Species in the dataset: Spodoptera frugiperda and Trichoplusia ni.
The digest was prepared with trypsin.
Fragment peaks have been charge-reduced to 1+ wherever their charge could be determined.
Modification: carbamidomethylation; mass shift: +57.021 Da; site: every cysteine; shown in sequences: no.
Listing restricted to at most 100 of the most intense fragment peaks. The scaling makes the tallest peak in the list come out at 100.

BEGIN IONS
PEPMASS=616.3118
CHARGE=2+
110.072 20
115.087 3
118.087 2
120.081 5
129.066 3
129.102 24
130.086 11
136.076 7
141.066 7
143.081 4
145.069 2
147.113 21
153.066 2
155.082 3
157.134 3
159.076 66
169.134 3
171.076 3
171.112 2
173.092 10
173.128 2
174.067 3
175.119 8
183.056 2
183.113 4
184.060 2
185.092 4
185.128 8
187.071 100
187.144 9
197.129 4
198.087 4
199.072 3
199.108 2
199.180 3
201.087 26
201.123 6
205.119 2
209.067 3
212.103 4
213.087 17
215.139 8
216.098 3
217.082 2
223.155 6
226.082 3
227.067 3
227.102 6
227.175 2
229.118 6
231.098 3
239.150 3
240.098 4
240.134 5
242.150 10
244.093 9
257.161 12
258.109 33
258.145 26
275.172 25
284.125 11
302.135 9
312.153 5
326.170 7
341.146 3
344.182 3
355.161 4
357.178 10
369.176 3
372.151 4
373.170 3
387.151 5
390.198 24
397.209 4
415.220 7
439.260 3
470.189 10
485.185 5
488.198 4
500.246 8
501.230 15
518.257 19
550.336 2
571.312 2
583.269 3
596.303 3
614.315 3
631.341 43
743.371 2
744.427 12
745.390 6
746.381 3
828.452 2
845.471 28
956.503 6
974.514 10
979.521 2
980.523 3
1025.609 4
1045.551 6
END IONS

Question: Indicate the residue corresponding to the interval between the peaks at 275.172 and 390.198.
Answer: The peaks are 115.026 apart, matching aspartate (D) with residue mass 115.027.

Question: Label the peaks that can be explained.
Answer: 115.087 (internal-AA-CO); 129.102 (y1-H2O); 130.086 (y1-NH3); 143.081 (internal-AA); 147.113 (y1); 159.076 (a2); 173.092 (internal-AE-CO); 187.071 (b2); 187.144 (internal-TI-CO); 197.129 (internal-TI-H2O); 199.180 (internal-IL-CO); 201.087 (internal-AE); 213.087 (internal-ET-H2O); 215.139 (internal-TI); 216.098 (internal-QD-CO); 227.175 (internal-IL); 231.098 (internal-ET); 240.098 (b3-H2O); 242.150 (internal-LQ); 244.093 (internal-QD); 257.161 (y2-H2O); 258.109 (b3); 258.145 (y2-NH3); 275.172 (y2); 284.125 (internal-AET-H2O); 302.135 (internal-AET); 326.170 (internal-ETI-H2O); 344.182 (internal-ETI); 357.178 (internal-LQD); 372.151 (internal-QDQ); 373.170 (y3-NH3); 387.151 (b4); 390.198 (y3); 415.220 (internal-AETI); 470.189 (b5-H2O); 488.198 (b5); 500.246 (y4-H2O); 501.230 (y4-NH3); 518.257 (y4); 583.269 (b6-H2O); 614.315 (y5-NH3); 631.341 (y5); 744.427 (y6); 828.452 (y7-NH3); 845.471 (y7); 956.503 (y8-H2O); 974.514 (y8); 1045.551 (y9)

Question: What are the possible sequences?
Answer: DAAETILQDQK
Conf.: near certain, 99%

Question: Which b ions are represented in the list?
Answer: b2, b3, b4 and b5.